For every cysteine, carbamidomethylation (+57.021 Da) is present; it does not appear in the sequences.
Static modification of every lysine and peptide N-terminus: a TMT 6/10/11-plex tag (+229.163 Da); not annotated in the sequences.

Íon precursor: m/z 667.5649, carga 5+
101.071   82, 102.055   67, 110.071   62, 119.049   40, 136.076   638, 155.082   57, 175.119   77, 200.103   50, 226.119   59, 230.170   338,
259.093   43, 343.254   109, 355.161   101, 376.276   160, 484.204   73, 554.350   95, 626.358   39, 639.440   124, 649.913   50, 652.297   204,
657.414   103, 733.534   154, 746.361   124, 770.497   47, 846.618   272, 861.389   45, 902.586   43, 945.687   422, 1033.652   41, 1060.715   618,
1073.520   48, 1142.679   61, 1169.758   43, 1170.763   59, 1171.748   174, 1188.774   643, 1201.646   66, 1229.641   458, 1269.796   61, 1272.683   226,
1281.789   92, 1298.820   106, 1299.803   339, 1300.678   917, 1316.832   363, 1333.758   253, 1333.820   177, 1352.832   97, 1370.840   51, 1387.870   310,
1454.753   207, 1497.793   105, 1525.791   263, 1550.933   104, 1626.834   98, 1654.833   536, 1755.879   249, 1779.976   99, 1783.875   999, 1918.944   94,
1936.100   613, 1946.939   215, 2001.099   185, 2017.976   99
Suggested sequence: FCDYGKAPGAEEYAQQDVLKK
Reliability: high, 99%
Alternative assignments: none in contention
Modified residues: only the fixed ones | Share of listed intensity explained: 79% | Backbone bonds with an ion: 15 of 20 | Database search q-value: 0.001 | Neutral mass: 3332.788 Da | Order not shown by the fragments: F1-D3, Y4-K6, P8-G9
Annotated peaks: b12+ 1783.875; b7+ 1300.678; y6+ 1188.774; Imm-Y 136.076; y5+ 1060.715; b11+ 1654.833; b6+ 1229.641; y4+ 945.687; y7+ 1316.832; y7-NH3+ 1299.803; intact tag 230.170; y8+ 1387.870; y3+ 846.618; b10+ 1525.791; a12+ 1755.879; a7+ 1272.683; b13+ 1946.939; b9+ 1454.753; b3+ 652.297; y6-NH3+ 1171.748; y1+ 376.276; y2+ 733.534; y7-H2O+ 1298.820; a10+ 1497.793; y9+ 1550.933; internal PGAE 355.161; b14+ 2017.976; a11+ 1626.834; a13+ 1918.944; Imm-Q 101.071; internal PGAEE 484.204; Imm-E 102.055; a6+ 1201.646; internal APG 226.119; y6-H2O+ 1170.763; internal PG 155.082; y8-NH3+ 1370.840; internal AQ 200.103; y7-H2O++ 649.913; b15++ 1073.520; internal EE 259.093

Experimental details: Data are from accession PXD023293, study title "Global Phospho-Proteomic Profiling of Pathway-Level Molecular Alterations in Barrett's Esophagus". Source species: Homo sapiens. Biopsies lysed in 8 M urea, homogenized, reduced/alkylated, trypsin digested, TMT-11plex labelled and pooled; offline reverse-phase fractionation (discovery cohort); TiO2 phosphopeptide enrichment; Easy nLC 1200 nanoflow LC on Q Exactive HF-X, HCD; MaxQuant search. Sample conditions: material: esophageal biopsy; multiplexed: Barrett's esophagus, paired adjacent normal and non-Barrett's control biopsies. Proteins were subjected to digestion with trypsin. For these measurements the instrument was Q Exactive HF-X. Fragment m/z values are singly charged equivalents where a charge could be assigned, and as recorded otherwise.